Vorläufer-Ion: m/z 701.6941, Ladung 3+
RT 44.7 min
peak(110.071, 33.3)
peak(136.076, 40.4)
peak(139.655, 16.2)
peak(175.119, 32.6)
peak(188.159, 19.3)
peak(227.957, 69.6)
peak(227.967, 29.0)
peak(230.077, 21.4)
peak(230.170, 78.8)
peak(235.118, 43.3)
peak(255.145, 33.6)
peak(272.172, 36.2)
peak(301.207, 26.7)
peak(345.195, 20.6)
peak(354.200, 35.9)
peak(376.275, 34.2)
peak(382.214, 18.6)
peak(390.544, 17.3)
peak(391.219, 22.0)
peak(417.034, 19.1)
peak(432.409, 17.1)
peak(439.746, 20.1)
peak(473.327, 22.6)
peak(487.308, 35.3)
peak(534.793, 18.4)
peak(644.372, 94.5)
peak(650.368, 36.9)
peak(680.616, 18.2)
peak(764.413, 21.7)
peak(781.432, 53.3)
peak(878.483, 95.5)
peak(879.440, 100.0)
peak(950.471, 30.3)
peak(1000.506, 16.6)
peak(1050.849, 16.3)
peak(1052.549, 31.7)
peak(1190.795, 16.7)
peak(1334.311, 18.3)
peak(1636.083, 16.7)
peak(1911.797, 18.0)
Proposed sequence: (tmt)-AVSYGGDATSSPHSATIPR
Probability correct: 99%
Mods: a TMT 6/10/11-plex tag on the N-terminus
Molecular formula: C87[13C]4H144N25[15N]O31
Calculated monoisotopic mass: 2102.0595 Da
Intensity explained: 67%
Bond coverage: 12 of 18
Observed mass: 2102.060 Da
Marked peaks:
110.071	H immonium
136.076	Y immonium
175.119	y1
230.077	int(GGD)
230.170	tag ion
235.118	int(PH)
255.145	y2-NH3
272.172	y2
301.207	b1
382.214	y7-H2O 2+
391.219	y7 2+
439.746	y8 2+
487.308	b3
644.372	y6
650.368	b4
764.413	b6
781.432	y7
878.483	y8
879.440	b7
950.471	b8
1052.549	y10

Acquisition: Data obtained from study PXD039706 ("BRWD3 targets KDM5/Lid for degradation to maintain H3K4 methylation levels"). The specimen is from Drosophila melanogaster. Sample details: material: embryos; time: 18-24 h after egg laying; extract: anti-HA immunoprecipitation; mixed conditions: BRWD3-HA IP and Oregon-R control IP, 3 replicates each. Digestion protease: trypsin. Instrument: Orbitrap Fusion (fragmentation by HCD).